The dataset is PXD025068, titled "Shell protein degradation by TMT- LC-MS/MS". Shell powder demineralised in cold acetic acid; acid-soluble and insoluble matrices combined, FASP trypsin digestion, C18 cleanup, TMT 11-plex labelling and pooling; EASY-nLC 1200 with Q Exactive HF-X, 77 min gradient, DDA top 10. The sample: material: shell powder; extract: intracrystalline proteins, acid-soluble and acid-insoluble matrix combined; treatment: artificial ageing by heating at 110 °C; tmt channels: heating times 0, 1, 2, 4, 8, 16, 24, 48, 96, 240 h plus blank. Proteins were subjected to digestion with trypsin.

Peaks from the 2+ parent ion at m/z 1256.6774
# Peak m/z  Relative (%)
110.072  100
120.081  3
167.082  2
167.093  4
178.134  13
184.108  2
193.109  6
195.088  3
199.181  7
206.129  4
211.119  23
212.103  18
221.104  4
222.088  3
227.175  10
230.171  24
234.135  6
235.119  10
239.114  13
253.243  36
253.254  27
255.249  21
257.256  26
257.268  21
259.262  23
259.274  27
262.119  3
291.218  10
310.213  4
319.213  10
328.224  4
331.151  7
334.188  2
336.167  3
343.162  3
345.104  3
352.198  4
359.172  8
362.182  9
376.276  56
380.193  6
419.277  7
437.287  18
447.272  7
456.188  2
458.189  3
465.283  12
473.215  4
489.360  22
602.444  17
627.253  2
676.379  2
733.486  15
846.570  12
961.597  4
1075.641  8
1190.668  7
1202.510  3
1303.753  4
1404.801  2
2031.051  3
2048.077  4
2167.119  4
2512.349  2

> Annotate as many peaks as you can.
| m/z | ion |
|---|---|
| 376.276 | y1 |
| 489.360 | y2 |
| 602.444 | y3 |
| 733.486 | y4 |
| 846.570 | y5 |
| 961.597 | y6 |
| 1075.641 | y7 |
| 1190.668 | y8 |
| 1303.753 | y9 |
| 1404.801 | y10 |
| 2048.077 | y16 |
| 227.175 | b2 |
| 328.224 | b3 |
| 465.283 | b4 |
| 676.379 | b6 |
| 2031.051 | y16-NH3 |
| 2167.119 | y17-H2O |
| 310.213 | b3-H2O |
| 447.272 | b4-H2O |
| 199.181 | a2 |
| 437.287 | a4 |
| 2512.349 | prec |
| 184.108 | int(PN-CO) |
| 211.119 | int(TH-CO) |
| 212.103 | int(PN) |
| 221.104 | int(TH-H2O) |
| 235.119 | int(HP) |
| 239.114 | int(TH) |
| 262.119 | int(NF) |
| 334.188 | int(ITH-H2O) |
| 336.167 | int(THP) |
| 343.162 | int(LDN) |
| 345.104 | int(DND) |
| 352.198 | int(ITH) |
| 359.172 | int(PNF) |
| 458.189 | int(LDND) |
| 473.215 | int(PNFN) |
| 110.072 | H immonium |
| 120.081 | F immonium |
| 230.171 | tag ion |

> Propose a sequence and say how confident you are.
- IITHPNFNGNTLDNDIMLIK(+229.16) | 99%

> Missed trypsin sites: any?
Count: 0.